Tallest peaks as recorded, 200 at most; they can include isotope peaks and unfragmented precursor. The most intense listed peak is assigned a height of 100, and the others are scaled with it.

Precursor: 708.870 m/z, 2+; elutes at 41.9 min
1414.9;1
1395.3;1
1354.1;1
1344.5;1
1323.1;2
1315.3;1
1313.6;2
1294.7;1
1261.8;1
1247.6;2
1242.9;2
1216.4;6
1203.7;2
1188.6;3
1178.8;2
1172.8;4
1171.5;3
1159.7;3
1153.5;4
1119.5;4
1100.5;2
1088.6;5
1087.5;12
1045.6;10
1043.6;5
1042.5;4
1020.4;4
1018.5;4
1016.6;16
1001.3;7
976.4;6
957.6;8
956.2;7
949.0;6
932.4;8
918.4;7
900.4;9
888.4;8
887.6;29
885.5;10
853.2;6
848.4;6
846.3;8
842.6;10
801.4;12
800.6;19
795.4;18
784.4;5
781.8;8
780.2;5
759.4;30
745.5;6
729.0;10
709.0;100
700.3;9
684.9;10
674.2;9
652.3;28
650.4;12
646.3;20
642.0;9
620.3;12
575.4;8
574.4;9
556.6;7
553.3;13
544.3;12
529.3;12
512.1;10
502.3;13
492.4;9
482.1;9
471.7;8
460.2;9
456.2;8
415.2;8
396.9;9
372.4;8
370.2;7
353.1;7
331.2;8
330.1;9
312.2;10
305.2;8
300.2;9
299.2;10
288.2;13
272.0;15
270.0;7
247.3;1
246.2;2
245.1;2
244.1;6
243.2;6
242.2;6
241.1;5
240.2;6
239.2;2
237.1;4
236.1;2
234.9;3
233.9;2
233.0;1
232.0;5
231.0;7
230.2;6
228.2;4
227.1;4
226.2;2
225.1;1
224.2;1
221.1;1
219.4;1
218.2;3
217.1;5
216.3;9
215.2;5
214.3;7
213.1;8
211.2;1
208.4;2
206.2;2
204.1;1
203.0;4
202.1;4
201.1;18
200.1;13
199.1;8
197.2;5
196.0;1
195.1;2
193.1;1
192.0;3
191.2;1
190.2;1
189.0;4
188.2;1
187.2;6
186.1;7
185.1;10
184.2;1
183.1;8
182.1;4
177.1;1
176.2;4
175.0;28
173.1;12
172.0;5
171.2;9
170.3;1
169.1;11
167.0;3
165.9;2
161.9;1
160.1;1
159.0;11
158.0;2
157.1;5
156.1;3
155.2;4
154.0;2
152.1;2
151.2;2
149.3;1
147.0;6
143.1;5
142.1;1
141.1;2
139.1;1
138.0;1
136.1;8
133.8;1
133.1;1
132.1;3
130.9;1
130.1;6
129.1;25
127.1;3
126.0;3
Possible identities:
1) LSEAEKLADEVGR, 99%
Intensity explained: 23% | Protein match: Nuclease (MSMEI_0363, I7G300) | Location: 356-368 | Stretches of unproven order: E10-G12
Peak identities: 157.1 -> y1-H2O | 173.1 -> a2 | 175.0 -> y1 | 183.1 -> b2-H2O | 201.1 -> b2 | 312.2 -> b3-H2O | 330.1 -> b3 | 460.2 -> y4 | 646.3 -> y6 | 652.3 -> y12 2+ | 700.3 -> parent-H2O 2+ | 759.4 -> y7 | 842.6 -> b8 | 887.6 -> y8 | 888.4 -> y8 M+1 | 957.6 -> b9 | 1016.6 -> y9 | 1087.5 -> y10 | 1088.6 -> y10 M+1 | 1216.4 -> y11

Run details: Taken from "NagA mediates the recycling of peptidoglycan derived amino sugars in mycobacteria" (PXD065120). The sample comes from Mycolicibacterium smegmatis. Recorded for this sample: material: whole cells; medium: Middlebrook 7H9; time: mid-exponential phase (OD600 0.8); genotype: nagA deletion mutant. The digesting enzyme was trypsin. The experiment used Orbitrap Fusion as its mass spectrometer. The fragment scans are low resolution (about ±0.5 m/z).